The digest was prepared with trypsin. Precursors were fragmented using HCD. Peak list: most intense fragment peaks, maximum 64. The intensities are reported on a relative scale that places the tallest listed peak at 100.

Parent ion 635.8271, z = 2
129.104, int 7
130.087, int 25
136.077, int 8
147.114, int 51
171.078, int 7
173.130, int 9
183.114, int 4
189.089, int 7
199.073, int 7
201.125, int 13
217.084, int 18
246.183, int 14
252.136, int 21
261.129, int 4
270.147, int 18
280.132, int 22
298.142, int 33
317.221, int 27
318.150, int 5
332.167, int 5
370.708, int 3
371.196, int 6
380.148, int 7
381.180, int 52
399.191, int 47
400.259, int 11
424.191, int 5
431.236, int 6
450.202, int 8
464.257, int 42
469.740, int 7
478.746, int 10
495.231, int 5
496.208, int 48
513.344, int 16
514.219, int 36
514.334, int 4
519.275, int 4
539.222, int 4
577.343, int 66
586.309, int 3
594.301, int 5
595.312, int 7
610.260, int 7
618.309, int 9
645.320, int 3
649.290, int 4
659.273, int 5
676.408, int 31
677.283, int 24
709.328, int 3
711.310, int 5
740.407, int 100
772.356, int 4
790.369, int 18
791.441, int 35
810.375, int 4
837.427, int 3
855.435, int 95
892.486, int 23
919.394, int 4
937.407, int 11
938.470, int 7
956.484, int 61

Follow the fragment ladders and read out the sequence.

With m/z 635.8271 and charge 2+, the precursor has a neutral mass of 1269.640 Da.

Reading the y ions from the C-terminus, with water plus a proton (19.018) as the start:
y1 147.114: +128.096 = K
y2 246.183: +99.069 = V
y3 317.221: +71.038 = A
y4 464.257: +147.036 = M(+15.99)
y5 577.343: +113.086 = L/I
y6 740.407: +163.064 = Y
y7 855.435: +115.028 = D
y8 956.484: +101.049 = T
The whole peptide (MH+) lies 314.16 above the last y ion, matching a gap that may be K + W (this step gives no order)

From these steps alone: <314.16>TDYLM(+15.99)AVK. Read L as L or I.

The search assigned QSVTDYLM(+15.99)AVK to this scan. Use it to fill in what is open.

- QSV: calculated 314.159, observed 314.16
Its calculated mass is 1269.627 Da, and the precursor gives 1269.640.

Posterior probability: 0.99
Interpreted peaks:
| m/z | ion |
|---|---|
| 129.104 | y_1-H2O |
| 130.087 | y_1-NH3 |
| 136.077 | immonium Y |
| 147.114 | y_1 |
| 173.130 | internal VT-CO |
| 183.114 | internal VT-H2O |
| 189.089 | internal TD-CO |
| 199.073 | b_2-NH3 |
| 201.125 | internal VT |
| 217.084 | internal TD |
| 246.183 | y_2 |
| 261.129 | internal LM(+15.99) |
| 298.142 | b_3-NH3 |
| 317.221 | y_3 |
| 318.150 | internal M(+15.99)AV |
| 332.167 | internal LM(+15.99)A |
| 370.708 | y_6^2 |
| 380.148 | internal TDY |
| 399.191 | b_4-NH3 |
| 400.259 | y_4-CH4SO |
| 424.191 | internal YLM(+15.99) |
| 431.236 | internal LM(+15.99)AV |
| 464.257 | y_4 |
| 469.740 | y_8-H2O^2 |
| 478.746 | y_8^2 |
| 495.231 | internal YLM(+15.99)A |
| 513.344 | y_5-CH4SO |
| 514.219 | b_5-NH3 |
| 519.275 | y_9-H2O^2 |
| 539.222 | internal DYLM(+15.99) |
| 577.343 | y_5 |
| 676.408 | y_6-CH4SO |
| 677.283 | b_6-NH3 |
| 740.407 | y_6 |
| 790.369 | b_7-NH3 |
| 791.441 | y_7-CH4SO |
| 837.427 | y_7-H2O |
| 855.435 | y_7 |
| 892.486 | y_8-CH4SO |
| 937.407 | b_8-NH3 |
| 938.470 | y_8-H2O |
| 956.484 | y_8 |